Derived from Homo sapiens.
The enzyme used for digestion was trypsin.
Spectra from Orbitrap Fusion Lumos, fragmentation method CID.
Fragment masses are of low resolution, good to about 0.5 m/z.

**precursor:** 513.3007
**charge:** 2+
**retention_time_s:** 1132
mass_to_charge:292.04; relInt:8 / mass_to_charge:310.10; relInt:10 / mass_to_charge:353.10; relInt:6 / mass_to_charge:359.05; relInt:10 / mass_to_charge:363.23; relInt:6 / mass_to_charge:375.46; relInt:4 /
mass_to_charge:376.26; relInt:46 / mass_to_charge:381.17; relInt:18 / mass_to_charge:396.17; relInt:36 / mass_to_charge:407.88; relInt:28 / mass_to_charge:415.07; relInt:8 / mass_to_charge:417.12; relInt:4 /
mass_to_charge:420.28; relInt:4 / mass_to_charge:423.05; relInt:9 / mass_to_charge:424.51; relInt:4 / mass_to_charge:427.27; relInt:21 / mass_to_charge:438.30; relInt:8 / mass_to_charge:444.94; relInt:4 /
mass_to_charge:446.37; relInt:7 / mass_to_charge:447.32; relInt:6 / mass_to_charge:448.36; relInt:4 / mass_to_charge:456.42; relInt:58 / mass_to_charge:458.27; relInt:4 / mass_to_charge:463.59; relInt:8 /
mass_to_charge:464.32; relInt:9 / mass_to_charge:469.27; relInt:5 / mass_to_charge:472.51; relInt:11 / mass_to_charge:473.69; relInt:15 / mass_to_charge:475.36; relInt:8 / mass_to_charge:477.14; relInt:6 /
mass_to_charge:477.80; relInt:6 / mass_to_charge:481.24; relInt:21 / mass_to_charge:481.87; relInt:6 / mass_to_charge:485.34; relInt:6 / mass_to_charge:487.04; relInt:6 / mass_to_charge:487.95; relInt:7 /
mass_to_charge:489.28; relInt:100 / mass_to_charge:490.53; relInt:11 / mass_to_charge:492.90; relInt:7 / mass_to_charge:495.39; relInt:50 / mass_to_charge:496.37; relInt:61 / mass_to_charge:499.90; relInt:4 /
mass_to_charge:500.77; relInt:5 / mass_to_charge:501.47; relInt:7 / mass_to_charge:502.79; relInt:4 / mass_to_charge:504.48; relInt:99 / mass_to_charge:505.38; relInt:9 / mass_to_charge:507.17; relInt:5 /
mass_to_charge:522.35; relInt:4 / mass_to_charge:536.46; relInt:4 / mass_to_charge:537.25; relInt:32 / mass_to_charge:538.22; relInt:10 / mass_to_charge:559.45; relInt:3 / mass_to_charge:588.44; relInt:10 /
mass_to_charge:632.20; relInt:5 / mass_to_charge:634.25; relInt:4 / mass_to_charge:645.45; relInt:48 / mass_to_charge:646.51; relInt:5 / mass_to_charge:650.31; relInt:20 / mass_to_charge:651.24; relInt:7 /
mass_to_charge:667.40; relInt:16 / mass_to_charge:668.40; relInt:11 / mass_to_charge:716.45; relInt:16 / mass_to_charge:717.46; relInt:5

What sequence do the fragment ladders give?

The neutral mass is 1024.587 Da for the 2+ precursor at m/z 513.3007.

From a start of water plus a proton (19.018), the y ions read from the C-terminal end:
y1 376.26: +357.24 = K(+229.16)
y2 489.28: +113.02 = L/I
y3 588.44: +99.16 = V
y4 645.45: +57.01 = G
y5 716.45: +71.00 = A
Mass difference, last y ion to MH+: 309.14 = unidentified residues

In the b series, reading runs from the N-terminus and begins at a proton (1.007):
b? 310.10: +309.09 = unidentified residues
b? 381.17: +71.07 = A
b? 438.30: +57.13 = G
b? 537.25: +98.95 = V
b? 650.31: +113.06 = L/I
Last b ion to whole peptide (MH+, less water): 357.27 = K(+229.16)

The steps fix {309.09}AGVLK(+229.16), where a mass stands for residues that they leave open. L stands for leucine or isoleucine, which have the same mass.

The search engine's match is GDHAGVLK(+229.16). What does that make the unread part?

309.09 Da is GDH, whose residues add up to 309.107.
The whole peptide comes to 1024.587 Da, against 1024.587 measured.

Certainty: firm
Fragment annotation:
292.04: b3-18
310.10: b3
376.26: y1
381.17: b4
427.27: y6^2
438.30: b5
489.28: y2
504.48: parent-18^2
537.25: b6
538.22: b6 iso1
588.44: y3
645.45: y4
646.51: y4 iso1
650.31: b7
651.24: b7 iso1
716.45: y5
717.46: y5 iso1